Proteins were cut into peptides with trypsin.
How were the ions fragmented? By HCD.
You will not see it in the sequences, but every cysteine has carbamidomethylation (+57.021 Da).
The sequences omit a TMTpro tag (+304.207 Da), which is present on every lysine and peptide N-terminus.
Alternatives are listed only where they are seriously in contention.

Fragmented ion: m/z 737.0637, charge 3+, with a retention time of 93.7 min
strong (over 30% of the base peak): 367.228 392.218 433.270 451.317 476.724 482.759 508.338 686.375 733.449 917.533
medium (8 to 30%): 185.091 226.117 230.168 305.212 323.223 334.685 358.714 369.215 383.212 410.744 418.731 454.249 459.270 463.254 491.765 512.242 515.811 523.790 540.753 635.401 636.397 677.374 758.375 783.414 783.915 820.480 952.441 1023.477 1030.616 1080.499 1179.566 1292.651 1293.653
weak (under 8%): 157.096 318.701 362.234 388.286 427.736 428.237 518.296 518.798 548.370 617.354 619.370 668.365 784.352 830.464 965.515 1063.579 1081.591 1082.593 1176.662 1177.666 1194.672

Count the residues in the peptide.
Length: 17 residues.

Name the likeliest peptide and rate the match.
  GAPSS(ph)PAAGVLPSPQGK	very high, 98%

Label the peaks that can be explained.
451.317 y1 +K | 508.338 y2 +G | 636.397 y3 +Q | 318.701 y3++ | 733.449 y4 +P | 367.228 y4++ | 820.480 y5 +S | 410.744 y5++ | 917.533 y6 +P | 459.270 y6++ | 1030.616 y7 +L | 515.811 y7++ | 362.234 b1 +G | 433.270 b2 +A | 617.354 b4 +PS | 784.352 b5 +S(ph) | 952.441 b7 +PA | 1023.477 b8 +A | 1080.499 b9 +G | 1179.566 b10 +V | 1292.651 b11 +L | 619.370 y3-NH3 | 358.714 y4-NH3++ | 686.375 b5-H3PO4 | 1081.591 b10-H3PO4 | 1194.672 b11-H3PO4 | 157.096 internal-GV | 185.091 internal-PS | 226.117 internal-PQ | 305.212 tag ion | 1082.593 b10-H3PO4 isotope | 1293.653 b11 isotope